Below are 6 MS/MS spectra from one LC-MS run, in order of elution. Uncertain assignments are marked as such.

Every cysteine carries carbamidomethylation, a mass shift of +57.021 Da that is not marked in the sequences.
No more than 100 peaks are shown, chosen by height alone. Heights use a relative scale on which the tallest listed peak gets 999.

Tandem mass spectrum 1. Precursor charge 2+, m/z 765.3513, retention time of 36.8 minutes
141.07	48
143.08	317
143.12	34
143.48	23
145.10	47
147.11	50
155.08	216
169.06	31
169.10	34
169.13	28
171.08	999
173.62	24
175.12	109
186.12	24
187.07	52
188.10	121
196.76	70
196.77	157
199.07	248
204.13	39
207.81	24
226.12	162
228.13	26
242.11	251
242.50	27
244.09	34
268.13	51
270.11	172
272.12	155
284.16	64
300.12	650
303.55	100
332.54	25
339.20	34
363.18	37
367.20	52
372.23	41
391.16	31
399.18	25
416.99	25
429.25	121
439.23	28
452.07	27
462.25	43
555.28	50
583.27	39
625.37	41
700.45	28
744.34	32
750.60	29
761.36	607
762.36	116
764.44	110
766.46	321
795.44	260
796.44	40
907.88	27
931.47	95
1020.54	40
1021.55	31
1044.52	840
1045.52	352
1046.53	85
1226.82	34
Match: GEP[Oxidation]GEP[Oxidation]GLP[Oxidation]GEVGMR
P(correct): 75%
Precursor neutral mass: 1528.688 Da
Explained peaks:
169.06 → b2-18
175.12 → y1
187.07 → b2
272.12 → a3
284.16 → internal P[Oxidation]GL
300.12 → b3
363.18 → y3
462.25 → y4
583.27 → internal P[Oxidation]GEP[Oxidation]GL
744.34 → y7-17
761.36 → y7
762.36 → y7+i
931.47 → y9
1044.52 → y10
1045.52 → y10+i
1046.53 → y10+2i

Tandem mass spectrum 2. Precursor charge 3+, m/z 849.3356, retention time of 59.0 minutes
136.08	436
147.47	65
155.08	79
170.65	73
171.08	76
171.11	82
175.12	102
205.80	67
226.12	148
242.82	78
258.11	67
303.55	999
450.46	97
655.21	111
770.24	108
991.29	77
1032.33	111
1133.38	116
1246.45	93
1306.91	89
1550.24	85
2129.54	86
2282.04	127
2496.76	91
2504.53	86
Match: GEDGM[Oxidation]CAGPLAGPALTFDDCCCR
P(correct): 45%
Next best: GEDGMCAGPLAGP[Oxidation]ALTFDDCCCR 25%; GEDGMCAGP[Oxidation]LAGPALTFDDCCCR 25%
Positional isomers that this scan does not fully resolve.
Precursor neutral mass: 2544.985 Da
Explained peaks (top candidate):
175.12 → y1
655.21 → y4
770.24 → y5
1032.33 → y7
1133.38 → y8
1246.45 → y9

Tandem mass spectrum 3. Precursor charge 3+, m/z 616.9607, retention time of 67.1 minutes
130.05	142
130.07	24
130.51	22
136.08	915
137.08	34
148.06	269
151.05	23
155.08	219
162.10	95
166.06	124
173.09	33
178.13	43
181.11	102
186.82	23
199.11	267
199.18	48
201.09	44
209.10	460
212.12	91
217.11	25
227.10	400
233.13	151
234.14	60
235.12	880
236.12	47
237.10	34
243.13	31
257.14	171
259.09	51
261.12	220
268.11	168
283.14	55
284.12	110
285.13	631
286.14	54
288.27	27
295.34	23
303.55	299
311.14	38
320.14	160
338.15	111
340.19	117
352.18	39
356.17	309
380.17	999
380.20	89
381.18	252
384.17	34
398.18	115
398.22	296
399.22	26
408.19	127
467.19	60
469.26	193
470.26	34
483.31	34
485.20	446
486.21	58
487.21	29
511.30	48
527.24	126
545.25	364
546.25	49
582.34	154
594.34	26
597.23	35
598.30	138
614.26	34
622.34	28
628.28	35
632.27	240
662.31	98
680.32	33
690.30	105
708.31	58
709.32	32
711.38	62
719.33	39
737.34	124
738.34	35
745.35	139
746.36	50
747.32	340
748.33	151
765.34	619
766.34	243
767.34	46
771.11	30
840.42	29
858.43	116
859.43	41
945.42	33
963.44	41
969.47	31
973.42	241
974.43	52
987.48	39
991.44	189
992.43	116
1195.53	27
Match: HPYFYGPELLFHAEE
P(correct): 99%
Mods: none
Error: +4.5 ppm
Explained intensity: 86%
Precursor neutral mass: 1847.860 Da
Residues whose order the peaks leave open: H1-P2, H12-E14
Explained peaks:
130.05 → y1-18
136.08 → immonium Y
137.08 → immonium Y+i
148.06 → y1
155.08 → internal GP
173.09 → internal AE-28
181.11 → internal HA-28
199.11 → internal PE-28
201.09 → internal AE
209.10 → internal HA
217.11 → b2-18
227.10 → internal PE
233.13 → internal PY-28
235.12 → b2
236.12 → b2+i
243.13 → internal EL
257.14 → internal FH-28
259.09 → y2-18
261.12 → internal PY
283.14 → internal YF-28
284.12 → internal GPE
285.13 → internal FH
286.14 → internal FH+i
311.14 → internal YF
320.14 → internal HAE-18
338.15 → internal HAE
340.19 → internal PEL
356.17 → internal FHA
380.17 → b3-18
381.18 → b3-18+i
398.18 → b3
398.22 → internal LFH
399.22 → internal LFH+i
408.19 → internal PYF
467.19 → y4-18
469.26 → internal LFHA
470.26 → internal LFHA+i
485.20 → y4
486.21 → y4+i
487.21 → y4+2i
511.30 → internal LLFH
527.24 → b4-18
545.25 → b4
546.25 → b4+i
614.26 → y5-18
628.28 → internal PYFYG
632.27 → y5
680.32 → a5
690.30 → b5-18
708.31 → b5
709.32 → b5+i
737.34 → a6
738.34 → a6+i
745.35 → y6
746.36 → y6+i
747.32 → b6-18
748.33 → b6-18+i
765.34 → b6
766.34 → b6+i
767.34 → b6+2i
840.42 → y7-18
858.43 → y7
859.43 → y7+i
963.44 → a8
969.47 → y8-18
973.42 → b8-18
974.43 → b8-18+i
987.48 → y8
991.44 → b8

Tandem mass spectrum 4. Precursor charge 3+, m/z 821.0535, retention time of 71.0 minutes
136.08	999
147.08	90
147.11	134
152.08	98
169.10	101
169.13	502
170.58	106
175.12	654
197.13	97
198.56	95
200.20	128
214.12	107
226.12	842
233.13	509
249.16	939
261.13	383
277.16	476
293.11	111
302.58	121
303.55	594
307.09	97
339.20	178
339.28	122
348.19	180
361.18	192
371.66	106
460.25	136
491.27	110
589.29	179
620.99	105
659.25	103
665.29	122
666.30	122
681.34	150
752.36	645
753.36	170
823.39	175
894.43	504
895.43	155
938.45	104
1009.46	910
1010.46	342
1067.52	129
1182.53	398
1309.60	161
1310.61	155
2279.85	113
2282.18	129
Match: M[Oxidation]ITSSFPQLMSNVDAAYEVADR
P(correct): 90%
Mods: oxidation on M1
Error: +3.5 ppm
Explained intensity: 59%
Precursor neutral mass: 2460.139 Da
Residues whose order the peaks leave open: M1-I2, T3-M10, S11-V13, A20-D21
Explained peaks:
136.08 → immonium Y
175.12 → y1
197.13 → b2-64
214.12 → internal NV
226.12 → internal PQ
233.13 → a2
261.13 → b2
293.11 → internal YE
339.20 → internal PQL
361.18 → y3
460.25 → y4
589.29 → y5
665.29 → b6-18
752.36 → y6
753.36 → y6+i
823.39 → y7
894.43 → y8
895.43 → y8+i
1009.46 → y9
1010.46 → y9+i
1309.60 → y12
1310.61 → y12+i

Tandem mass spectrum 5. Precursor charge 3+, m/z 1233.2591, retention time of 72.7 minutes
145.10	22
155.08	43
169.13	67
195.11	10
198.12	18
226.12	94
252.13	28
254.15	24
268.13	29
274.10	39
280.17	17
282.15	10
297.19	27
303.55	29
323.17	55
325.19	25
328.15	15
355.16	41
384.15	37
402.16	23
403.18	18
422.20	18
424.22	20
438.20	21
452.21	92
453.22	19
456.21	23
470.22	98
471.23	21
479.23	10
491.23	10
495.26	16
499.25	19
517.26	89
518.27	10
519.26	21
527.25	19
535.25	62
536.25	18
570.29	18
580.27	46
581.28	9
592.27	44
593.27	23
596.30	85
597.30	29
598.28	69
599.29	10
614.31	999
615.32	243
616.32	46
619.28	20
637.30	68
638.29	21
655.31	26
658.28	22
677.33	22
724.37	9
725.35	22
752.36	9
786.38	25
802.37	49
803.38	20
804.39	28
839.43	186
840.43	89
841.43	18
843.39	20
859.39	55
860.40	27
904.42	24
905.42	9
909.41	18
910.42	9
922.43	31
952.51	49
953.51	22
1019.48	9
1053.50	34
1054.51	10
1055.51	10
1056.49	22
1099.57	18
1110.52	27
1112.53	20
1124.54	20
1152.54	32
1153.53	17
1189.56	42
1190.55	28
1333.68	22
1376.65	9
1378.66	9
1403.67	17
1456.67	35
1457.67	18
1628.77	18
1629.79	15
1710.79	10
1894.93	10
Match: TGDAGPVGPP[Oxidation]GPP[Oxidation]GPP[Oxidation]GPPGPPSGGFDFSFLPQPP[Oxidation]QEK
P(correct): 25%
Precursor neutral mass: 3696.755 Da
Explained peaks:
155.08 → internal GP
195.11 → internal PP
198.12 → internal PQ-28
226.12 → internal PQ
252.13 → internal GPP
254.15 → internal GPV
268.13 → internal GPP[Oxidation]
274.10 → b3
282.15 → internal PPS
323.17 → internal PQP
325.19 → internal AGPV
384.15 → b5-18
402.16 → b5
422.20 → internal P[Oxidation]GPPG
438.20 → internal P[Oxidation]GPP[Oxidation]G
499.25 → y4-18
517.26 → y4
518.27 → y4+i
519.26 → internal PP[Oxidation]GPPG
535.25 → internal PP[Oxidation]GPP[Oxidation]G
536.25 → internal PP[Oxidation]GPP[Oxidation]G+i
570.29 → a7
580.27 → b7-18
581.28 → b7-18+i
596.30 → y5-18
597.30 → y5-18+i
598.28 → b7
599.29 → b7+i
614.31 → y5
615.32 → y5+i
616.32 → y5+2i
637.30 → b8-18
638.29 → b8-18+i
655.31 → b8
724.37 → y6-18
725.35 → y6-17
752.36 → b9
839.43 → y7
840.43 → y7+i
841.43 → y7+2i
904.42 → b11-18
905.42 → b11-18+i
922.43 → b11
952.51 → y8
953.51 → y8+i
1019.48 → b12
1099.57 → y9
1112.53 → y21-18(2+)
1189.56 → b14
1190.55 → b14+i
1333.68 → y11
1456.67 → b17
1457.67 → b17+i

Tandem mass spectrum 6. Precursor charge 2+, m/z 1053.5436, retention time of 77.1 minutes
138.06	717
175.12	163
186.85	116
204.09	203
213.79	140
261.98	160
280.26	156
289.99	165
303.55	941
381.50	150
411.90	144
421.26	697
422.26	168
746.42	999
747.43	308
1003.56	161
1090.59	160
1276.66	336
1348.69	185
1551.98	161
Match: AVEM[Oxidation]ALQAWSSAVPLN[Deamidated]FVR
P(correct): 90%
Mods: oxidation on M4 and deamidation on N16
Error: +5.3 ppm
Explained intensity: 48%
Precursor neutral mass: 2105.073 Da
Residues whose order the peaks leave open: A1-A8, S11-V13, P14-N16, F17-V18
Explained peaks:
175.12 → y1
421.26 → y3
422.26 → y3+i
746.42 → y6
747.43 → y6+i
1003.56 → y9
1090.59 → y10
1276.66 → y11

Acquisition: Organism of origin: Equus caballus. Dentin powder decalcified with EDTA, then guanidine hydrochloride extraction, dialysis, trypsin digestion, C18 ZipTip desalting; nano-LC C18 90 min gradient, Q Exactive HF DDA top16 HCD, label-free quantification. Recorded for this sample: material: dentin. Enzymatic digestion was performed using trypsin. What were the spectra measured on? Q Exactive HF.